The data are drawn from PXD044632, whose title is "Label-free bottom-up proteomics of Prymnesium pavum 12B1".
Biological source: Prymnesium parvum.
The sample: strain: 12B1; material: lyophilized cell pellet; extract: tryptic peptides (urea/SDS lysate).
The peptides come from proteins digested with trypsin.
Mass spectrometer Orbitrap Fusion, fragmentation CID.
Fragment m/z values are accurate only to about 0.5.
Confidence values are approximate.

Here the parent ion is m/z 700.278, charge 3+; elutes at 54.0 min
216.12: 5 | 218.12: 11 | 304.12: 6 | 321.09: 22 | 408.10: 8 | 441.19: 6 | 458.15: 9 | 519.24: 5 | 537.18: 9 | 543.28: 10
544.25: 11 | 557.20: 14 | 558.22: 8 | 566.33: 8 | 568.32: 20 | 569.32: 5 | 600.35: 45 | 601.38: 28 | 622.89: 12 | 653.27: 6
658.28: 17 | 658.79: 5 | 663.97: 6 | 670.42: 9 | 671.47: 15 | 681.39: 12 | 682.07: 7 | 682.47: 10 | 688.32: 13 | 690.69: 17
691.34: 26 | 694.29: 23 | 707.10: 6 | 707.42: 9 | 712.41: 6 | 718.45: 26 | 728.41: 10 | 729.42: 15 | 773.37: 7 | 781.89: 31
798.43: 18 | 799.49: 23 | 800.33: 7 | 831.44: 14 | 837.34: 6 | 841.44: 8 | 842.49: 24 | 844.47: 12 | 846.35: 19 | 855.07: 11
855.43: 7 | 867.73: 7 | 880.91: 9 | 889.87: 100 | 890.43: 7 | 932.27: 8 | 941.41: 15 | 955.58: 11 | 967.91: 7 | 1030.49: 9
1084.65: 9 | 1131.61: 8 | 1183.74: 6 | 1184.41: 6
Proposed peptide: C(cam)C(cam)SEC(cam)SALTDAHSC(cam)IEAK (0.99)
Mods: carbamidomethylation on C1, carbamidomethylation on C2, carbamidomethylation on C5 and carbamidomethylation on C14
Chemical formula: C80H131N25O33S4
Monoisotopic mass: 2097.8224 Da
Matched intensity: 42%
Cleavages seen: 11 of 17
Organism: Prymnesium parvum
Order taken from the database: C5-S6, S13-E16, A17-K18
Peak annotations:
218.12: y2
321.09: b2
408.10: b3
458.15: y8(2+)
519.24: b4-18
537.18: b4
566.33: y10(2+)
622.89: y11(2+)
658.28: y12(2+)
694.29: precursor-18(3+)
707.42: y6
781.89: y14(2+)
844.47: y7
846.35: y15(2+)
855.07: b7
880.91: y16-18(2+)
889.87: y16(2+)
941.41: b16(2+)
967.91: b17-18(2+)
1030.49: y9
1131.61: y10
1184.41: b10